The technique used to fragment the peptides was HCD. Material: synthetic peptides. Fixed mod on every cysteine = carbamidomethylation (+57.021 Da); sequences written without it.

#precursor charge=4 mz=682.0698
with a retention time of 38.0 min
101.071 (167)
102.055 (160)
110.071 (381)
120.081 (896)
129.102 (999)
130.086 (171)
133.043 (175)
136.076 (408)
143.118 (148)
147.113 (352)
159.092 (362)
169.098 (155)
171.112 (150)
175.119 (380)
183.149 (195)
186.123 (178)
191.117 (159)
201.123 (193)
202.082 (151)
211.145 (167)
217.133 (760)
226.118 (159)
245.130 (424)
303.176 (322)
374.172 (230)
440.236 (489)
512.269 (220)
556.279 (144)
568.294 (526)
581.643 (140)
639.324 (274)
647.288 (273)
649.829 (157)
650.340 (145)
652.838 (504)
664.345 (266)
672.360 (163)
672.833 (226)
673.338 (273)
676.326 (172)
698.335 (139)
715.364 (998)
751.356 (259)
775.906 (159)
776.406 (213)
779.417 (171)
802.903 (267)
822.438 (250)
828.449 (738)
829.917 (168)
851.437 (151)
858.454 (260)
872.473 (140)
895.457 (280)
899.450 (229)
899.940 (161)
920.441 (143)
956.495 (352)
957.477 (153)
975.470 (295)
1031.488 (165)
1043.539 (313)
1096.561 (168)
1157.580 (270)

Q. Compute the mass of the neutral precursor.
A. M = (m/z − 1.00728) × 4 = 2724.250 Da.

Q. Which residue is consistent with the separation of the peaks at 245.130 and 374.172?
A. Observed difference: 129.042. Matching residue: glutamate (E). Residue mass: 129.043.

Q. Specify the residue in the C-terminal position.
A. R, arginine.

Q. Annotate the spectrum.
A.
m/z 175.119: y1
m/z 303.176: y2
m/z 440.236: y3
m/z 568.294: y4
m/z 715.364: y5
m/z 828.449: y6
m/z 956.495: y7
m/z 1043.539: y8
m/z 1157.580: y9
m/z 802.903: y13++
m/z 895.457: y15++
m/z 975.470: y16++
m/z 245.130: b2
m/z 374.172: b3
m/z 647.288: b5
m/z 698.335: y5-NH3
m/z 1031.488: y17-NH3++
m/z 217.133: a2
m/z 186.123: int. GK
m/z 202.082: int. NS
m/z 101.071: Imm-Q
m/z 102.055: Imm-E
m/z 110.071: Imm-H
m/z 120.081: Imm-F
m/z 133.043: Imm-C(cam)

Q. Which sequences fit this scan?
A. PFECLECGKAFTQNSQLFQHQR (confidence 99%)

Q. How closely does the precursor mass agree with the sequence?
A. Calculation gives m/z 682.0707, hence an error of -1.3 ppm.

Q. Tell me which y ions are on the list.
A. y1, y2, y3, y4, y5, y6, y7, y8, y9, y13, y15 and y16.